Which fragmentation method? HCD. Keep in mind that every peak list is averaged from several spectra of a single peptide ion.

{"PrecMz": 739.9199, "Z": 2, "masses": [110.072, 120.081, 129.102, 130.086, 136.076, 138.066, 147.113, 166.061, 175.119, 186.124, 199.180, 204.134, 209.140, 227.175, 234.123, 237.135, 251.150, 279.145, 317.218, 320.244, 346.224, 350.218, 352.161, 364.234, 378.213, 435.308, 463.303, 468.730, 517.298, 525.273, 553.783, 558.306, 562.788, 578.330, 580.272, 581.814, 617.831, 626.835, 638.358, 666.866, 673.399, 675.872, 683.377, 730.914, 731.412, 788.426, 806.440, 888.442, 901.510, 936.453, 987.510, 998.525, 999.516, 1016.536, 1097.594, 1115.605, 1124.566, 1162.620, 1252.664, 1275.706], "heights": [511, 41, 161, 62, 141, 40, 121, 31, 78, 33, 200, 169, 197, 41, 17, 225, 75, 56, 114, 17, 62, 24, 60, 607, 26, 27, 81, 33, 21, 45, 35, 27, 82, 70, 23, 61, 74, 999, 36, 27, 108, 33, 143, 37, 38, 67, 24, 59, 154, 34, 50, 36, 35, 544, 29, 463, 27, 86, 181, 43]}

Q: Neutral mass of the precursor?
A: Mass (neutral) 1477.825 Da, computed as (m/z − 1.00728) × 2.

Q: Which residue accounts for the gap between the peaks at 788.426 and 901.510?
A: With a residue mass of 113.084, leucine or isoleucine (L/I) matches the gap of 113.084.

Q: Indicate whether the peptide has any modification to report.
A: No modification to report.

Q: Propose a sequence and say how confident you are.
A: IIHVDIDRAELGK
Confidence: 99%

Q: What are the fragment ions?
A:
y(11)++	626.835
b(3)	364.234
y(9)	1016.536
immonium H	110.072
y(10)	1115.605
int. HV	237.135
a(2)	199.180
int. HV-CO	209.140
y(11)	1252.664
y(2)	204.134
y(1)-H2O	129.102
y(8)	901.510
y(12)++	683.377
y(1)	147.113
y(3)	317.218
y(6)	673.399
b(10)	1162.620
b(4)	463.303
int. IH	251.150
y(11)-H2O++	617.831
b(5)	578.330
y(7)	788.426
y(1)-NH3	130.086
b(10)++	581.814
int. HVD	352.161
b(11)	1275.706
b(2)	227.175
precursor-NH3++	731.412
precursor-H2O++	730.914
y(9)-H2O	998.525
b(11)++	638.358
y(9)-NH3	999.516
y(2)-H2O	186.124
y(10)-H2O	1097.594
b(12)++	666.866
a(4)	435.308
y(10)++	558.306
b(7)	806.440
int. IHV	350.218
y(5)	517.298

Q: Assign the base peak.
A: For m/z 626.835, the assignment is y(11)++: the last 11 residues (HVDIDRAELGK), charge 2+.

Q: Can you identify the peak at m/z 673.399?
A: Ion y(6) is the peak at m/z 673.399: the last 6 residues (RAELGK), charge 1+.

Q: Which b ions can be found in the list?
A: b2, b3, b4, b5, b7, b10, b11 and b12.

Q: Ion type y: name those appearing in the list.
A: y1, y2, y3, y5, y6, y7, y8, y9, y10, y11 and y12.